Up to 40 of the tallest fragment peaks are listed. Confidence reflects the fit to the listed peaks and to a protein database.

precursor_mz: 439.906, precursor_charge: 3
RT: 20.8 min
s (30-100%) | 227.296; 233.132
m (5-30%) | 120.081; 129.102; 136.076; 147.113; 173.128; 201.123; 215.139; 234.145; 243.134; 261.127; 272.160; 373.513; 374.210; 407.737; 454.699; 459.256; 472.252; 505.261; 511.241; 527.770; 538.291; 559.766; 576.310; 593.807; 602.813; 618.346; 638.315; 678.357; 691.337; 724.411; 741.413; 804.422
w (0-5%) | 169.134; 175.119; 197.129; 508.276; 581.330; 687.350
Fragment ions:
147.113: y1+ +K
576.310: y5+
691.337: y6+ +D
804.422: y7+ +L
459.256: y8++ +L
538.291: y10++ +SA
602.813: y11++ +E
243.134: b2+ +IE
129.102: y1-H2O+
593.807: y11-H2O++
215.139: a2+
272.160: int. SAL
Best hit: IESALLDGSERK
Confidence: firm
Other possibilities: none in contention
Modified residues: none
Formula: C55H96N16O21
Calculated mass: 1316.6936 Da
Measured neutral mass: 1316.696 Da
Order taken from the database: S3-A4, G8-R11

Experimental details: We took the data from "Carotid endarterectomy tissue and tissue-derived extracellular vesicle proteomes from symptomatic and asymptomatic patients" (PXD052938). Organism of origin: Homo sapiens. Protease used: trypsin. The peptide ions were fragmented by HCD; the mass spectrometer was Orbitrap Exploris 480.